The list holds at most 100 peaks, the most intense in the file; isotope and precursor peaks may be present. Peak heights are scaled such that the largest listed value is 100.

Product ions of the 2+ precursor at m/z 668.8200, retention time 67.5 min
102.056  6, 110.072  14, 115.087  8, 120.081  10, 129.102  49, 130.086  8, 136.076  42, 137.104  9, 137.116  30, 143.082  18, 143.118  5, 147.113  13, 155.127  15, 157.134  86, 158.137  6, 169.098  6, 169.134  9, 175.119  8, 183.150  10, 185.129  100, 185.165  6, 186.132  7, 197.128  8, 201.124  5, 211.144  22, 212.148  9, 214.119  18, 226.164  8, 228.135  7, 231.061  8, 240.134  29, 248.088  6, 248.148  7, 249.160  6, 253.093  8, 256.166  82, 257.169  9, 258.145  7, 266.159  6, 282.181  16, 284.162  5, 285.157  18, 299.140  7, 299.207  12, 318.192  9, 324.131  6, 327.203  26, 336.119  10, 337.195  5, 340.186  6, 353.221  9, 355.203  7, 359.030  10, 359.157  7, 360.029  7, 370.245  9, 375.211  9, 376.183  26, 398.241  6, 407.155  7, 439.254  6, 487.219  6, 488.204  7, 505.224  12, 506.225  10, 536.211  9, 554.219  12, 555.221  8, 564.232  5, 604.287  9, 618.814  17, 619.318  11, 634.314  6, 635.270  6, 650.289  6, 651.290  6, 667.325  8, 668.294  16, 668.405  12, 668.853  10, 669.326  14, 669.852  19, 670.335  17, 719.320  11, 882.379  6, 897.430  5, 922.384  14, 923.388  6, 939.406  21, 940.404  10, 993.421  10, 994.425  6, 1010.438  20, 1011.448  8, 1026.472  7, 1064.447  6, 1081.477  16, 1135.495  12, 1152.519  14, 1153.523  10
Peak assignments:
| m/z | ion |
|---|---|
| 185.129 | b2 |
| 157.134 | a2 |
| 256.166 | b3 |
| 136.076 | Imm-Y |
| 240.134 | int. EK-H2O |
| 327.203 | b4 |
| 376.183 | y3 |
| 939.406 | y8 |
| 1010.438 | y9 |
| 143.082 | int. AA |
| 214.119 | int. AAA |
| 1081.477 | y10 |
| 922.384 | y8-NH3 |
| 1152.519 | y11 |
| 505.224 | y4 |
| 299.207 | a4 |
| 1135.495 | y11-NH3 |
| 719.320 | y6 |
| 336.119 | int. GYD |
| 993.421 | y9-NH3 |
| 940.404 | y8 M+1 |
| 1153.523 | y11 M+1 |
| 257.169 | b3 M+1 |
| 604.287 | y5 |
| 370.245 | a5 |
| 1011.448 | y9 M+1 |
| 115.087 | int. AA-CO |
| 231.061 | y2-NH3 |
| 407.155 | int. AGYD |
| 258.145 | int. EK |
| 488.204 | y4-NH3 |
| 359.157 | y3-NH3 |
| 186.132 | b2 M+1 |
| 248.088 | y2 |
| 398.241 | b5 |
| 923.388 | y8-NH3 M+1 |
| 487.219 | y4-H2O |
| 102.056 | Imm-E |
| 882.379 | y7 |
| 158.137 | a2 M+1 |
| 1064.447 | y10-NH3 |
| 994.425 | y9-NH3 M+1 |
Likeliest peptide: ALAAAGYDVEKN[Deamidated]N
Conf.: 0.90
Alternative assignments: ALAAAGYDVEKNN[Deamidated] (prob. 0.10)
The peaks do not settle the modification site.
Modifications: deamidation on N12 | Calculated monoisotopic mass: 1335.6307 Da | Matched intensity: 55% | Bond coverage: 10 of 12 | Observed mass: 1335.625 Da

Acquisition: The sample comes from Homo sapiens. Sample conditions: material: prostate tissue, formalin-fixed paraffin-embedded; method: Super-SILAC spike-in standard, SAX fractionation, Q Exactive; extract: whole cell protein extract, FASP digest. Fragmentation used: HCD.